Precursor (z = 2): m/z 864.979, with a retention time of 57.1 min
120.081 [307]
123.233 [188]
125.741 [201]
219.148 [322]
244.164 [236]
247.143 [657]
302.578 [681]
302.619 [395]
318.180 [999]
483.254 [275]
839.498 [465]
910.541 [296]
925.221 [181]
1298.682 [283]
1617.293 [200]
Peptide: FVAITTGEAPSGAAVLPK
How sure: fairly confident
Could also be: nothing close
Modifications: none
Molecular formula: C79H129N19O24
Calculated monoisotopic mass: 1727.9458 Da
Residues the ladder does not order: F1-V2, T5-E8, P10-L16, P17-K18
Peak assignments: 120.081 imm. F; 219.148 a2; 244.164 y2; 247.143 b2; 318.180 b3; 483.254 int(PSGAAV); 839.498 y9; 910.541 y10; 1298.682 y14

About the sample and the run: Source species: Aspergillus brasiliensis CBS 101740. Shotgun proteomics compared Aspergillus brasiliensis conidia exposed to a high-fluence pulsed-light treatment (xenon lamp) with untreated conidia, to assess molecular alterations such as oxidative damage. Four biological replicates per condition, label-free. The sample: strain: CBS 101740; material: conidia; treatment: untreated control; dose: 0 J/cm2. The peptides come from proteins digested with trypsin. The experiment used Q Exactive HF as its mass spectrometer.